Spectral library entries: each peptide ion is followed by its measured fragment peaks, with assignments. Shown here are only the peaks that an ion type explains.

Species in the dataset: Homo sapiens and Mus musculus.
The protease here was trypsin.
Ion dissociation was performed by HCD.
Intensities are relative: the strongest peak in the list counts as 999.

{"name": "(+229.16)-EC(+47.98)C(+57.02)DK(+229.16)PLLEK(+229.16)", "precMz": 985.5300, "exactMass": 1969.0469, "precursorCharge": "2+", "mass": [230.170,331.217,359.212,376.275,473.292,505.317,593.401,618.401,633.323,670.235,681.483,730.930,785.263,810.524,828.536,1114.523,1142.517,1185.787,1460.842], "RelativeIntensity": [999,103,253,331,52,204,175,142,56,74,41,126,74,40,592,76,146,93,45], "ion": ["cleaved tag","a(1)","b(1)","y(1)","int. DK(+229.16)","y(2)","y(6)(2+)","y(3)","int. C(+57.02)DK(+229.16)","b(3)","int. K(+229.16)PLL","y(8)(2+)","b(4)","y(5)-18","y(5)","a(5)","b(5)","y(6)","y(8)"]}
Conf.: 0.90

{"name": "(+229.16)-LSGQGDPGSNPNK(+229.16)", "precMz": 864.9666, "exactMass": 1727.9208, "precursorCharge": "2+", "mass": [230.170,315.259,343.254,356.155,376.275,430.286,487.307,490.320,570.347,587.370,615.365,672.388,684.390,701.413,769.400,770.390,787.412,845.461,855.960,856.453,924.506,925.494,941.491,942.517,1028.518,1114.564,1142.558,1299.645,1386.667], "RelativeIntensity": [757,186,251,36,159,116,81,30,29,587,105,65,33,96,33,41,999,39,50,103,33,70,30,713,34,72,122,30,48], "ion": ["cleaved tag","a(1)","b(1)","int. PGSN","y(1)","b(2)","b(3)","y(2)","y(3)-17","y(3)","b(4)","b(5)","y(4)-17","y(4)","b(6)-18","b(6)-17","b(6)","y(6)","precursor-18(2+)","precursor-17(2+)","y(7)-18","y(7)-17","b(8)","y(7)","b(9)","y(9)","b(10)","y(11)","y(12)"]}
Conf.: 0.99

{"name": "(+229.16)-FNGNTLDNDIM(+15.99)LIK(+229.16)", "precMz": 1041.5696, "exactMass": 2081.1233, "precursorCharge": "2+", "mass": [230.169,376.274,377.238,489.358,491.281,548.303,602.442,685.478,763.388,798.564,799.566,991.499,1027.627,1105.547,1220.565,1221.568,1333.648,1334.652], "RelativeIntensity": [999,675,146,256,170,58,174,224,88,99,100,251,140,62,290,385,93,122], "ion": ["cleaved tag","y(1)","b(1)","y(2)","b(2)","b(3)","y(3)","y(4)-64","b(5)","y(5)-64","y(5)-64 iso1","b(7)","y(7)-64","b(8)","b(9)","b(9) iso1","b(10)","b(10) iso1"]}
Conf.: 0.99